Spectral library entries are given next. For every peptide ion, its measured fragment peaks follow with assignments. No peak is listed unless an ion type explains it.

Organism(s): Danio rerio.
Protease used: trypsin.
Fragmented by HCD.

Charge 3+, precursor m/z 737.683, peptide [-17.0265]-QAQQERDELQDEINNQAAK
{155.082, 8%} a2+;{183.077, 9%} b2+;{200.104, 7%} int. AQ;{218.150, 13%} y2+;{227.067, 7%} int. DE-H2O;{228.135, 6%} int. IN;{244.093, 12%} int. QD;{245.077, 14%} int. DE;{257.125, 6%} int. QQ;{289.188, 14%} y3+;
{311.136, 28%} b3+;{357.152, 7%} int. NNQ;{401.179, 7%} int. ERD;{417.246, 7%} y4+;{428.189, 6%} int. NNQA;{439.194, 7%} b4+;{531.289, 15%} y5+;{628.307, 8%} y6-NH3+;{645.333, 53%} y6+;{724.341, 7%} b6+;
{758.418, 31%} y7+;{839.365, 16%} b7+;{887.462, 16%} y8+;{940.413, 18%} a8+;{968.408, 100%} b8+;{985.463, 7%} y9-NH3+;{1002.487, 40%} y9+;{1053.498, 10%} a9+;{1081.493, 50%} b9+;{1113.521, 11%} y10-NH3+;
{1130.547, 9%} y10+;{1209.552, 15%} b10+;{1324.579, 15%} b11+;{1453.621, 15%} b12+
How sure: confident, 99%